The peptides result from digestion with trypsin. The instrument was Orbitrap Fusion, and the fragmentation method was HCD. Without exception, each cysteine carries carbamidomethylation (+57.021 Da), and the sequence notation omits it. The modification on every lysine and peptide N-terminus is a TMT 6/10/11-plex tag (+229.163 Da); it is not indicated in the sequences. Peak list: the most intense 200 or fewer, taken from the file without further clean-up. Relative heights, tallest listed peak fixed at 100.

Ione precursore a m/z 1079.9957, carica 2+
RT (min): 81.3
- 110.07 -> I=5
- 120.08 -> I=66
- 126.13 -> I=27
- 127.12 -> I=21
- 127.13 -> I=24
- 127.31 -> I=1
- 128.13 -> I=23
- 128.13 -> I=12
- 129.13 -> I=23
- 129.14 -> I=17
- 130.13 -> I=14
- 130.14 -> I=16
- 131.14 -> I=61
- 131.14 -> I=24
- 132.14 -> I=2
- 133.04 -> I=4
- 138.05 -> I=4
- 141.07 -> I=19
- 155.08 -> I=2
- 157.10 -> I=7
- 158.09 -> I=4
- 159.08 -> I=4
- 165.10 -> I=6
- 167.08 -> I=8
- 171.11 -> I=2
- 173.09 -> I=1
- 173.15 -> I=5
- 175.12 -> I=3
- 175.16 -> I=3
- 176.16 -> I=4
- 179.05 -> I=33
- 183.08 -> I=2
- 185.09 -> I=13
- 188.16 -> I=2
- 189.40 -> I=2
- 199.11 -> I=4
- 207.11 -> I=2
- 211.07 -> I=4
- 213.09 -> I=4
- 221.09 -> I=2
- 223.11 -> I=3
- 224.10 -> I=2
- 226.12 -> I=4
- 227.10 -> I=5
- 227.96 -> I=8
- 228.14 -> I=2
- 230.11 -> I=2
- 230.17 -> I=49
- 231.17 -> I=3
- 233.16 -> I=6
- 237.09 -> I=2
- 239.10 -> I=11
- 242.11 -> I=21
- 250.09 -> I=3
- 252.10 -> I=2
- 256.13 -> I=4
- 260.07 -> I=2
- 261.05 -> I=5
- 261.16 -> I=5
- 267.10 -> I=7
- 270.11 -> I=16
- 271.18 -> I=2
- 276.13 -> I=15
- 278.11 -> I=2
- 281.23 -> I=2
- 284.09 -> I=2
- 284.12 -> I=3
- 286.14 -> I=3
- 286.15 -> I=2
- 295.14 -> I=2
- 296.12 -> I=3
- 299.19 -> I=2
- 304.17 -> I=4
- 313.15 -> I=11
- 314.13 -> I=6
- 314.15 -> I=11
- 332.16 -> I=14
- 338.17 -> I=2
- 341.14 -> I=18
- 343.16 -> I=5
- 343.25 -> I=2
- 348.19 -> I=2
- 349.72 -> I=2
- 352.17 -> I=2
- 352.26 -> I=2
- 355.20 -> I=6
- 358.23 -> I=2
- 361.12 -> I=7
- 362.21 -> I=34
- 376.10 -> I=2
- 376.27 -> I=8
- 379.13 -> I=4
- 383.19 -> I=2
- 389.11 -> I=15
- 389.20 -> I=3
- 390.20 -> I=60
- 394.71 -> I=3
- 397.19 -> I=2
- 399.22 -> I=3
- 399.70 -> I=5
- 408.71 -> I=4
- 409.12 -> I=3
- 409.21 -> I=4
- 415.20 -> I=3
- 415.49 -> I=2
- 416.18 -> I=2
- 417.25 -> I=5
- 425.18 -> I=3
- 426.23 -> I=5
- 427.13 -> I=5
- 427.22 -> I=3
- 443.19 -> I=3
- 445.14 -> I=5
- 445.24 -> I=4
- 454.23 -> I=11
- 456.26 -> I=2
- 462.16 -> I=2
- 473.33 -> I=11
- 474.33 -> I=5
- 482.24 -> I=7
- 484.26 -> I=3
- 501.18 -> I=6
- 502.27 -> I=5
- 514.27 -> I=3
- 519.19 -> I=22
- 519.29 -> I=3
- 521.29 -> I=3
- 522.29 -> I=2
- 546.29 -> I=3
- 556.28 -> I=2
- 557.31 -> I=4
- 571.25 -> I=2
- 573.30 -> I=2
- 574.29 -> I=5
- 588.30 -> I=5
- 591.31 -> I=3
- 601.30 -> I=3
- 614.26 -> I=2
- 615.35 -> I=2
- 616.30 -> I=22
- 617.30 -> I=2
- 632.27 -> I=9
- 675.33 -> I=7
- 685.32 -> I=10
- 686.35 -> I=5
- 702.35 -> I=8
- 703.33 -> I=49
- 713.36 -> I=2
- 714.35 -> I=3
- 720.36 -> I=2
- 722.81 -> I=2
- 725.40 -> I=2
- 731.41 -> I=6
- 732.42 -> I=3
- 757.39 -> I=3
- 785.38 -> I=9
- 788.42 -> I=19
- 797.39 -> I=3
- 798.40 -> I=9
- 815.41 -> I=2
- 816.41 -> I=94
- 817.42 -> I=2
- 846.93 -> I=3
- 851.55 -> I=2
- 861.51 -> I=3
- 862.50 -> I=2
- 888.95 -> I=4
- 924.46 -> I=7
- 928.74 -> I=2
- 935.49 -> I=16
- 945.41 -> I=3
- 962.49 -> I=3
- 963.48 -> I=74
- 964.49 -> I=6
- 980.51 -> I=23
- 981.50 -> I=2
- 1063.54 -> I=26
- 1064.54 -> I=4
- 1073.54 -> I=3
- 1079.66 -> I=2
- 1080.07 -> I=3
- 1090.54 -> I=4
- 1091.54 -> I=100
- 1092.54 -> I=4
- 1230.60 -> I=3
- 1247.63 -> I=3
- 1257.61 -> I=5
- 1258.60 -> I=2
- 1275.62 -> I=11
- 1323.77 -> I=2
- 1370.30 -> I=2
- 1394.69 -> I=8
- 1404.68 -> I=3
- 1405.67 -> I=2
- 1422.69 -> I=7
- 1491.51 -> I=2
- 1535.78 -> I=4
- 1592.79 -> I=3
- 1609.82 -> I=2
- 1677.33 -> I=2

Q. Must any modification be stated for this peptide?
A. None.

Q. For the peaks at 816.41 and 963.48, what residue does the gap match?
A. The match is phenylalanine (F): gap 147.07, residue mass 147.07.

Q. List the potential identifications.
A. CPESLFQPSFLGMEACG, confident, 99%

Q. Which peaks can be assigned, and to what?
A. imm(F) 120.08 | reporter 126.13 | reporter 127.12 | reporter 127.13 | reporter 128.13 | reporter 128.13 | reporter 129.13 | reporter 129.14 | reporter 130.13 | reporter 130.14 | reporter 131.14 | reporter 131.14 | reporter iso1 132.14 | imm(C(cam)) 133.04 | PS-CO internal 157.10 | PS-H2O internal 167.08 | LG internal 171.11 | PS internal 185.09 | PE-CO internal 199.11 | QP internal 226.12 | PE internal 227.10 | intact tag 230.17 | intact tag iso1 231.17 | LF-CO internal 233.16 | LF internal 261.16 | FQ internal 276.13 | QPS-H2O internal 295.14 | PES-H2O internal 296.12 | QPS internal 313.15 | PES internal 314.13 | PSF-H2O internal 314.15 | PSF internal 332.16 | SLF internal 348.19 | EAC internal 361.12 | a(1) 362.21 | b(1) 390.20 | PESL internal 427.22 | PSFL internal 445.24 | PSFLG internal 502.27 | PESLF internal 574.29 | a(3) 588.30 | b(3) 616.30 | b(3) iso1 617.30 | a(4) 675.33 | b(4)-H2O 685.32 | PESLFQ internal 702.35 | b(4) 703.33 | a(5) 788.42 | b(5)-H2O 798.40 | b(5) 816.41 | b(5) iso1 817.42 | a(6) 935.49 | b(6) 963.48 | b(6) iso1 964.49 | a(7) 1063.54 | a(7) iso1 1064.54 | b(7)-H2O 1073.54 | b(7) 1091.54 | b(7) iso1 1092.54 | a(9) 1247.63 | b(9)-H2O 1257.61 | b(9) 1275.62 | a(10) 1394.69 | b(10)-H2O 1404.68 | b(10)-H2O iso1 1405.67 | b(10) 1422.69 | b(11) 1535.78 | b(12) 1592.79

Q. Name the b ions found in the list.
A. b1, b3, b4, b5, b6, b7, b9, b10, b11 and b12.

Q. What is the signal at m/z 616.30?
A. The signal at m/z 616.30 corresponds to b(3), namely the first 3 residues (CPE), charge 1+.

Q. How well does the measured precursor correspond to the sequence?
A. Calculated m/z 1079.9941 implies an error of +1.5 ppm.

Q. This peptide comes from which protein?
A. Actin-42A (Act42A, P02572), residues 258 to 274.